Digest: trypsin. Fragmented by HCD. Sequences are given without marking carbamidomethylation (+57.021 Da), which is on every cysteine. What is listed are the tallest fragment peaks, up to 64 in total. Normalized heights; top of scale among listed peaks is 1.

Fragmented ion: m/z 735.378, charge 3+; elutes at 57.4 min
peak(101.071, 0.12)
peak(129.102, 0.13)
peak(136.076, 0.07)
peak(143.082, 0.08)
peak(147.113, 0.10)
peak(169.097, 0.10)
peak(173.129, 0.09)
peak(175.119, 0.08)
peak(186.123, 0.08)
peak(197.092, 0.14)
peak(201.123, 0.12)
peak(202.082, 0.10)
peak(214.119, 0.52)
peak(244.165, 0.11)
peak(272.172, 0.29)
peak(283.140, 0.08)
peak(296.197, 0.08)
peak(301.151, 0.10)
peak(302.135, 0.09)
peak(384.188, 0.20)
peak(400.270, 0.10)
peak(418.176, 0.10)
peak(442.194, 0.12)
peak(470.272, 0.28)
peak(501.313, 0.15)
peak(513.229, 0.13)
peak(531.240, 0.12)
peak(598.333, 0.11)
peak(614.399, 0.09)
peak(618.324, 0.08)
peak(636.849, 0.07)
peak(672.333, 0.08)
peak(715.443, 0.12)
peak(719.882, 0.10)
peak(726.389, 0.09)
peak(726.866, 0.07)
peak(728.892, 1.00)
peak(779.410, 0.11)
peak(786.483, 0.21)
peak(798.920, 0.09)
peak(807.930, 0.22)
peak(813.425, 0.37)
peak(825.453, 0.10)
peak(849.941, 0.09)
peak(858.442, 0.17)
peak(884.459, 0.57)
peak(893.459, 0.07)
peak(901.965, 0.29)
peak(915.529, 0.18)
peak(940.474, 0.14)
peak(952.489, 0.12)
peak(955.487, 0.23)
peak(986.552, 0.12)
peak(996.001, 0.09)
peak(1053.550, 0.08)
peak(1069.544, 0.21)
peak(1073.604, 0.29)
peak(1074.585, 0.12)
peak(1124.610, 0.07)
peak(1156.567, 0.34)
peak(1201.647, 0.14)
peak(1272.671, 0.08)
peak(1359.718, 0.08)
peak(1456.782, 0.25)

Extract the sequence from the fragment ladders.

At charge 3+, a precursor m/z of 735.378 gives a neutral mass of 2203.112 Da.

For the y series, read from the C-terminus and start from water plus a proton (19.018):
y1 175.119: +156.101 = R
y2 272.172: +97.053 = P
y3 400.270: +128.098 = K
y4 501.313: +101.043 = T
y5 614.399: +113.086 = L/I
y6 715.443: +101.044 = T
y7 786.483: +71.040 = A
y8 915.529: +129.046 = E
y9 986.552: +71.023 = A
y10 1073.604: +87.052 = S
y11 1201.647: +128.043 = Q
y12 1272.671: +71.024 = A
y13 1359.718: +87.047 = S
y14 1456.782: +97.064 = P
The last y ion falls 747.34 short of MH+, which corresponds to residues left unassigned

b ladder from the N-terminus, baseline proton = 1.007:
b2 214.119: +213.112 = possibly G + R, or N + V
b3 301.151: +87.032 = S

Across the two ladders, b 301.151 to the complement of y 1456.782: 447.19 = residues left unassigned

So far the sequence reads <213.112>S<447.19>PSAQSAEATLTKPR, with masses in place of the unread parts. Mass does not tell L from I, so L stands for either.

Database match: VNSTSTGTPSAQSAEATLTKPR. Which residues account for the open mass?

VN accounts for the 213.112 gap (calc. 213.111).
TSTGT accounts for the 447.19 gap (calc. 447.197).
Total: 2203.108 Da calculated, 2203.112 Da from the precursor.

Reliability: 99%
Peak labels:
175.12 → y1
272.17 → y2
400.27 → y3
501.31 → y4
614.40 → y5
715.44 → y6
786.48 → y7
915.53 → y8
986.55 → y9
1073.60 → y10
1201.65 → y11
1272.67 → y12
636.85 → y12++
1359.72 → y13
1456.78 → y14
728.89 → y14++
779.41 → y15++
807.93 → y16++
858.44 → y17++
901.97 → y18++
952.49 → y19++
996.00 → y20++
214.12 → b2
301.15 → b3
719.88 → y14-H2O++
798.92 → y16-H2O++
849.94 → y17-NH3++
893.46 → y18-NH3++
197.09 → b2-NH3
283.14 → b3-H2O
384.19 → b4-H2O
186.12 → a2
202.08 → internal NS
302.14 → internal EAT
101.07 → imm Q